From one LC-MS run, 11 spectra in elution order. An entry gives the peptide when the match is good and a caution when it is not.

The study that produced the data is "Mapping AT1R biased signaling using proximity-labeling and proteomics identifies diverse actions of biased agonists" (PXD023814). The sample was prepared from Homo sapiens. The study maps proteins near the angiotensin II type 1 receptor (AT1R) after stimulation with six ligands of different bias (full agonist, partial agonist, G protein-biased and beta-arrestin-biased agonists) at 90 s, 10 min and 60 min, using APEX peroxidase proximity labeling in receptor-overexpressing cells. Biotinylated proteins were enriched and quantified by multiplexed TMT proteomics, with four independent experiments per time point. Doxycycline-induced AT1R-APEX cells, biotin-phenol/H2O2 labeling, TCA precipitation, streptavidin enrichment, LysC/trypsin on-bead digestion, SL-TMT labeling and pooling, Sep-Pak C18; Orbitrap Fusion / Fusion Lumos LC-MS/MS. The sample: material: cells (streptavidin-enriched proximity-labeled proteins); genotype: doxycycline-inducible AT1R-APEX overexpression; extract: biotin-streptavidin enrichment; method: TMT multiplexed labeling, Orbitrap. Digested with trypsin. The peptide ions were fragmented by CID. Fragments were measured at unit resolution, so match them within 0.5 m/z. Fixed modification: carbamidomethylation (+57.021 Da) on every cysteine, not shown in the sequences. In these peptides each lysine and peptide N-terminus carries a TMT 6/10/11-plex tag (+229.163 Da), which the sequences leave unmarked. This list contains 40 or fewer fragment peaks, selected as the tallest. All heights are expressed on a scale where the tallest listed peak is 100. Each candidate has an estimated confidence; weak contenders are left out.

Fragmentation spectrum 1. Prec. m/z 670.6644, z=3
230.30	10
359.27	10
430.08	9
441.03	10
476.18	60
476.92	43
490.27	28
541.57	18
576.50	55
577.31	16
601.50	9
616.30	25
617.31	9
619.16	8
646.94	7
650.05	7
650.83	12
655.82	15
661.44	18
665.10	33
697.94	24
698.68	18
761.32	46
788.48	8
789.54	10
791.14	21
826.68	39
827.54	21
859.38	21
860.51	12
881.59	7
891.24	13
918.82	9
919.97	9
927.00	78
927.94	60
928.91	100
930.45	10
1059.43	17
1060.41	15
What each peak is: -
Possible sequences: none found

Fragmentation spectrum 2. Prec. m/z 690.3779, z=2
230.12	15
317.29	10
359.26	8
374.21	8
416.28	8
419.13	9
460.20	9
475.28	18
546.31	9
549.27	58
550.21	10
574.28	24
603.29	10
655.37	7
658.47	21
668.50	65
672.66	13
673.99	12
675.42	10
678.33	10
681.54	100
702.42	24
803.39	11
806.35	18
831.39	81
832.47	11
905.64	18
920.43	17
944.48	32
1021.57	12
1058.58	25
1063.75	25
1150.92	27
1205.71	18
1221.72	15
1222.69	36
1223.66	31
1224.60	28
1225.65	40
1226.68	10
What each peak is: 549.27 is y4, 678.33 is y5 +E, 806.35 is y6 +Q, 905.64 is y7 +V, 1063.75 is y9 +GT, 317.29 is b1 +S, 374.21 is b2 +G, 475.28 is b3 +T, 574.28 is b4 +V, 702.42 is b5 +Q, 831.39 is b6 +E, 416.28 is b6(2+), 944.48 is b7 +L, 1058.58 is b8 +N, 1205.71 is b9 +F, 419.13 is y3-NH3, 546.31 is a4, 681.54 is prec-H2O(2+), 550.21 is y4 iso1, 832.47 is b6 iso1
Possible sequences:
- SGTVQELNFR	firm, 99%
PTMs: only the fixed ones; Calculated mass: 1378.7408 Da; Backbone bonds with an ion: 9 of 9; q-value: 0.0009; Stretches of unproven order: none

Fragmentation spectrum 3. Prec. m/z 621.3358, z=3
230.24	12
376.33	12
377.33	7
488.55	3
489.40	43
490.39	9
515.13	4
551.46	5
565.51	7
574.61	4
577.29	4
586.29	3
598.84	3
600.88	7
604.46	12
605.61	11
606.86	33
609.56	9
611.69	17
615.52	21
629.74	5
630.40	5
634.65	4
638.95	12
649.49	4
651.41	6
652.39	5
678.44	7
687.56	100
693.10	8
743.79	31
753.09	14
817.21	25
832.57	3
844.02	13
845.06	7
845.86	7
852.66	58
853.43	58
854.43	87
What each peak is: 376.33 is y1 +K, 489.40 is y2 +L, 604.46 is y3 +D, 649.49 is y10(2+), 693.10 is y11(2+) +S, 377.33 is b1 +F, 565.51 is b3 +TS, 687.56 is b11(2+), 678.44 is b11-H2O(2+), 743.79 is y12(2+) or b12(2+), 615.52 is prec-H2O(3+), 490.39 is y2 iso1
Possible sequences:
- FTSSPGLSTEDLK plus a sodium ion in place of a proton (+21.982 Da), site not determined	good, 90%

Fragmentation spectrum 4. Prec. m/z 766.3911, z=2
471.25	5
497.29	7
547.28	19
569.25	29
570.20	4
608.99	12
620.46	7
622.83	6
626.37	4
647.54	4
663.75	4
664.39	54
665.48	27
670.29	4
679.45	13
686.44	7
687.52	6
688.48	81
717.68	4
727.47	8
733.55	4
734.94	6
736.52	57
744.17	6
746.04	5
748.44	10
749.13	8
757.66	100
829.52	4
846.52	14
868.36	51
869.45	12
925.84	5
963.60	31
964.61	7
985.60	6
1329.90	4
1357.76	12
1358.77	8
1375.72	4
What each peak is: 664.39 is y5, 963.60 is y8 +ALD, 569.25 is b3 +MAD(+21.98), 868.36 is b6 +ALD, 1357.76 is b10, 757.66 is prec-H2O(2+), 570.20 is b3 iso1, 665.48 is y5 iso1, 869.45 is b6 iso1, 1358.77 is b10 iso1
Possible sequences:
- MADALDNYVIR plus a sodium ion in place of a proton (+21.982 Da), site not determined	speculative, 30%

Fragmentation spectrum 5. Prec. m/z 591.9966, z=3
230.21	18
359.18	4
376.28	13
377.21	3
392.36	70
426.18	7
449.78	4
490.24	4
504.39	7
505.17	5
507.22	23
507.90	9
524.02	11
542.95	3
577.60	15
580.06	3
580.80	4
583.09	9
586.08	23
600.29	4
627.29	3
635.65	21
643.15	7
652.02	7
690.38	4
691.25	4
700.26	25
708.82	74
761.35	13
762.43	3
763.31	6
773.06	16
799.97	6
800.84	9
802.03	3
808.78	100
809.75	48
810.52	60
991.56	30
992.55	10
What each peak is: 376.28 is y1 +K, 490.24 is y2 +N, 577.60 is y3 +S, 690.38 is y4 +I, 761.35 is y5 +A, 449.78 is y6(2+) +D(+21.98), 652.02 is y9(2+) +QYI, 708.82 is y10(2+) +L, 600.29 is b3 +ELQ, 763.31 is b4 +Y, 507.22 is b6(2+) +ID(+21.98), 542.95 is b7(2+) +A, 586.08 is prec-H2O(3+), 377.21 is y1 iso1, 762.43 is y5 iso1
Possible sequences:
- ELQYIDAISNK plus a sodium ion in place of a proton (+21.982 Da), site not determined	good, 90%

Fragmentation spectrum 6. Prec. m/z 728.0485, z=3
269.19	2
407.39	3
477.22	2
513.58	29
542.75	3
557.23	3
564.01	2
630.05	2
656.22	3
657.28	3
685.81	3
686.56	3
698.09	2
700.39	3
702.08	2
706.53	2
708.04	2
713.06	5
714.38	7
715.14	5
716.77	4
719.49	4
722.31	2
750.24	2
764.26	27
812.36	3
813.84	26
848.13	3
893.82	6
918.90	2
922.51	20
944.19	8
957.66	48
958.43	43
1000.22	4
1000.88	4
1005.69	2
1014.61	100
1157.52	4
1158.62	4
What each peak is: 269.19 is y2 +LH, 557.23 is y5 +CGA, 656.22 is y6 +V, 812.36 is y8 +GV, 1157.52 is y11 +TML, 407.39 is b5(2+), 513.58 is b7(2+) +PD, 714.38 is b11(2+), 764.26 is b12(2+) +V, 813.84 is b13(2+) +V, 957.66 is b16(2+) +CGA
Possible sequences:
- VQAERPDTMLGVVCGALH	firm, 99%
PTMs: only the fixed ones; Calculated mass: 2181.1237 Da; Backbone bonds with an ion: 7 of 17; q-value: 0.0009; Stretches of unproven order: V1-R5, P6-D7, T8-L10, C14-A16, L17-H18

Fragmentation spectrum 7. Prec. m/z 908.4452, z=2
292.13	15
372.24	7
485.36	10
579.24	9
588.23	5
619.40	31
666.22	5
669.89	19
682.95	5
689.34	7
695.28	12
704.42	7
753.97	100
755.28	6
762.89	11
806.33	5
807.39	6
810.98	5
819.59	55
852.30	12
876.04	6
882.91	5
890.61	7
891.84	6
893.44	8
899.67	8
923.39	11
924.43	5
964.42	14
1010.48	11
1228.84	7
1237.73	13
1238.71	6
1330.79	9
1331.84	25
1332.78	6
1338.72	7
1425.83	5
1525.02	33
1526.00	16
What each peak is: 292.13 is y2 +LC, 579.24 is y5 +TSV, 806.33 is y7 +NI, 893.44 is y8 +S, 964.42 is y9 +A, 689.34 is b4, 852.30 is b5 +Y, 923.39 is b6 +A, 1010.48 is b7 +S, 1237.73 is b9 +NI, 1338.72 is b10 +T, 1425.83 is b11 +S, 1525.02 is b12 +V, 899.67 is prec-H2O(2+), 924.43 is b6 iso1, 1526.00 is b12 iso1
Possible sequences:
- EMAQYASNITSVLC	firm, 99%
PTMs: only the fixed ones; Calculated mass: 1814.8746 Da; Backbone bonds with an ion: 8 of 13; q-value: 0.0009; Stretches of unproven order: E1-Q4, N8-I9, L13-C14

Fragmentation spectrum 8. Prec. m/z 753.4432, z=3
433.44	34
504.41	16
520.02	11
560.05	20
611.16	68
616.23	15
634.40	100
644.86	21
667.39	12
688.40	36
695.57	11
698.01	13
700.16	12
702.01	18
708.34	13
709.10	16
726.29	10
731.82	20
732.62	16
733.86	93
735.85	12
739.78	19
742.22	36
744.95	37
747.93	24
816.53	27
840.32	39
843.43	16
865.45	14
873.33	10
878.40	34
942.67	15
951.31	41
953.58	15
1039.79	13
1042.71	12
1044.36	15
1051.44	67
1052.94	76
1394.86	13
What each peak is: -
Possible sequences: unknown

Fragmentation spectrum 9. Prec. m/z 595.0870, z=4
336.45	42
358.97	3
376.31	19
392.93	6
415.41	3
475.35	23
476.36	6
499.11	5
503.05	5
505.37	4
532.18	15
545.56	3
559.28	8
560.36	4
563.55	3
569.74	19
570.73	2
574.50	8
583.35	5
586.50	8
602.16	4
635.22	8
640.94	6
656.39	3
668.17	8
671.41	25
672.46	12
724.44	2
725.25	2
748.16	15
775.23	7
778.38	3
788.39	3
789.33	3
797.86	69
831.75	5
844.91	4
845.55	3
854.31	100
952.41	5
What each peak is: 376.31 is y1 +K, 475.35 is y2 +V, 574.50 is y3 +V, 671.41 is y4 +P, 336.45 is y4(2+), 724.44 is y11(2+), 775.23 is y12(2+) +T, 831.75 is y13(2+) +L, 415.41 is b5(2+), 748.16 is b11(2+), 797.86 is b12(2+) +V, 854.31 is b13(2+) +L, 476.36 is y2 iso1, 672.46 is y4 iso1
Possible sequences:
- DHSFLTNDELAVLPVVK and a sodium ion in place of a proton (+21.982 Da), position not fixed by the fragments	good, 90%

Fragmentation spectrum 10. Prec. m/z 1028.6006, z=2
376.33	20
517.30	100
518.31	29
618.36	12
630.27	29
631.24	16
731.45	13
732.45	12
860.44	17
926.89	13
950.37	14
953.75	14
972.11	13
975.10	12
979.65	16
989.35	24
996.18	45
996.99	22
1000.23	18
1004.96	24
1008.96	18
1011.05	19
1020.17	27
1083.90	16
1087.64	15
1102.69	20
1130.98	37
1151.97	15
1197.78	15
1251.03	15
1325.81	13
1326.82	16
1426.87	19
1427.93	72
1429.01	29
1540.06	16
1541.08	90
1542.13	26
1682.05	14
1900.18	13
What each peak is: 376.33 is y1 +K, 618.36 is y3 +LE, 731.45 is y4 +L, 860.44 is y5 +E, 1426.87 is y10, 1540.06 is y11 +L, 517.30 is b3 +TAD, 630.27 is b4 +L, 1325.81 is b10, 1197.78 is y8-H2O, 518.31 is b3 iso1, 631.24 is b4 iso1
Possible sequences:
- TADLPNELIELLEK	firm, 99%
PTMs: only the fixed ones; Calculated mass: 2055.1869 Da; Backbone bonds with an ion: 6 of 13; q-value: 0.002; Stretches of unproven order: T1-D3, P5-I9, L12-E13

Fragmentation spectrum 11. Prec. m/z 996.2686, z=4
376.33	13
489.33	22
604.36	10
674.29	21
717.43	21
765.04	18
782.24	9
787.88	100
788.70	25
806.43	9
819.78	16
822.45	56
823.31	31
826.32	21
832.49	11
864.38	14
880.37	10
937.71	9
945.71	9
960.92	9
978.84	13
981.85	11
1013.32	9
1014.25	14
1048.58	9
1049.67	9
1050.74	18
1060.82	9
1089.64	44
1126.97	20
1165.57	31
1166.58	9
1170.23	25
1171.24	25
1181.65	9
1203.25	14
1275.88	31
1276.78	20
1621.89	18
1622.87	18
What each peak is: -
Possible sequences: none found